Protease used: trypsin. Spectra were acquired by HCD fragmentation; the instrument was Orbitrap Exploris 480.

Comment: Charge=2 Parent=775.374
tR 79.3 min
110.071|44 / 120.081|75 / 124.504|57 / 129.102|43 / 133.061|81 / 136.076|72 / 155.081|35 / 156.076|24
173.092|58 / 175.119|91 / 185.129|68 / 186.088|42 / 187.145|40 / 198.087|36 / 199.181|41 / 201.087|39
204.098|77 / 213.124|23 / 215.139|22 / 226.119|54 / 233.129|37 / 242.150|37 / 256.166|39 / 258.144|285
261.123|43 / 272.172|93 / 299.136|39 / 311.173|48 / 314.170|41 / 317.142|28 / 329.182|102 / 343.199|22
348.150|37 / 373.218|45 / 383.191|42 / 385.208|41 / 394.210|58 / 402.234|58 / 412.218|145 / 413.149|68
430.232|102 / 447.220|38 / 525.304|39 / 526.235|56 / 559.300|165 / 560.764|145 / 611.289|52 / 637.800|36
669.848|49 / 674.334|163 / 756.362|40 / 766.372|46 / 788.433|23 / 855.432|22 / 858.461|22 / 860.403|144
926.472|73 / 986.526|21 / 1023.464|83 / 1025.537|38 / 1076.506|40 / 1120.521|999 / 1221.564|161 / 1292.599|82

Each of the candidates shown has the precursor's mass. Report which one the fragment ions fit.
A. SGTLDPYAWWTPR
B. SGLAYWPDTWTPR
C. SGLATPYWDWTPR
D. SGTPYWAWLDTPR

SGLATPYWDWTPR, option C. A count of matched b and y ions gives 4 for A, 9 for B, 14 for C and 5 for D.

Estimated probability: 99%
Peak identities: y8 1120.521, b3 258.144, y4 559.300, y9 1221.564, b5-H2O 412.218, y8 2+ 560.764, y6 860.403, b4 329.182, b5 430.232, y2 272.172, y1 175.119, y7 1023.464, y10 1292.599, imm Y 136.076, int. LA 185.129, int. AT 173.092, a5 402.234, y9 2+ 611.289, b4-H2O 311.173, p-H2O 2+ 766.372, y3 373.218, int. PY 261.123, int. PY-CO 233.129, int. GLA 242.150, y10-H2O 2+ 637.800, int. AT-H2O 155.081, int. GLAT 343.199